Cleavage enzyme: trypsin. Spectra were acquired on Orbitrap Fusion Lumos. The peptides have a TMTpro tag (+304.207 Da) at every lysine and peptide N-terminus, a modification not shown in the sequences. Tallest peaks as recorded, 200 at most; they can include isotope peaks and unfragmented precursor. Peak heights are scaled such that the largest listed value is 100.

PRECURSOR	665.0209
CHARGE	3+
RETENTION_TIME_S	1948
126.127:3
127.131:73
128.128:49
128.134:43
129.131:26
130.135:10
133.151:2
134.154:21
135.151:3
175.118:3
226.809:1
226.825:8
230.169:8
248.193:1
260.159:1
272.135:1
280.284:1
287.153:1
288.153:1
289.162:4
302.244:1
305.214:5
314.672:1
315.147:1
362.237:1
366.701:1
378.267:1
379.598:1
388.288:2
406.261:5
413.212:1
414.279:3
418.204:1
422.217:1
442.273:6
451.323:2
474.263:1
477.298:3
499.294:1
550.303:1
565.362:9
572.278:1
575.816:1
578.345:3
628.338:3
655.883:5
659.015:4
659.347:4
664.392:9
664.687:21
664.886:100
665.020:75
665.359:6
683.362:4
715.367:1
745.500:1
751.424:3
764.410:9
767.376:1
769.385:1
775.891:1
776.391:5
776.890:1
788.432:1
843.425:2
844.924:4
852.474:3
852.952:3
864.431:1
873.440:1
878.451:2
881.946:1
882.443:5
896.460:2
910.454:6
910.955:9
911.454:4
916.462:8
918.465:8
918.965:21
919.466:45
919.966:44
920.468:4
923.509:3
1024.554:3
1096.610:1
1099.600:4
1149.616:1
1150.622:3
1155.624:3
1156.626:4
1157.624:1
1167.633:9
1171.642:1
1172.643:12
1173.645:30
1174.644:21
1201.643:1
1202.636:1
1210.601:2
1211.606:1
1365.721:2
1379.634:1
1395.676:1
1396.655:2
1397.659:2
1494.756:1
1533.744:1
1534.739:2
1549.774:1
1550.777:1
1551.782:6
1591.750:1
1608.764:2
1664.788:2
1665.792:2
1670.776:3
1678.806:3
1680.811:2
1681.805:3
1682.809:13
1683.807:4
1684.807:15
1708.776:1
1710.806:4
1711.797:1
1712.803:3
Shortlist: {"HGESQWNKENR": "very strong"}
Molecular formula: C73[13C]14H135N23[15N]4O26
Error: -0.7 ppm
Intensity explained: 41%
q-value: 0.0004
Observed mass: 1992.041 Da
Order taken from the database: W6-N7
Fragment assignments: {"126.127": "tag reporter", "127.131": "tag reporter", "128.128": "tag reporter", "128.134": "tag reporter", "129.131": "tag reporter", "130.135": "tag reporter", "133.151": "tag reporter", "134.154": "tag reporter", "135.151": "tag reporter", "175.118": "y1", "272.135": "y2-NH3", "289.162": "y2", "305.214": "cleaved tag", "314.672": "b3²⁺", "413.212": "b5-H2O²⁺", "414.279": "a1", "418.204": "y3", "422.217": "b5²⁺", "442.273": "b1", "474.263": "y5-NH3²⁺", "499.294": "b2", "572.278": "b7²⁺", "575.816": "y6²⁺", "628.338": "b3", "659.015": "precursor-H2O³⁺", "659.347": "precursor-H2O³⁺ 13C", "665.020": "precursor³⁺", "665.359": "precursor³⁺ 13C", "683.362": "y8²⁺", "715.367": "b4", "776.391": "y10²⁺", "776.890": "y10²⁺ 13C", "788.432": "b8²⁺", "843.425": "b5", "852.952": "b9²⁺", "1150.622": "y6", "1365.721": "y8", "1494.756": "y9", "1534.739": "y10-NH3", "1551.782": "y10"}
Another precursor seems to contribute: TATADNK (2+), giving b2 477.298, y2 565.362, b3 578.345, y4 751.424, b5 764.410, y5 852.474, b6 878.451, y6 923.509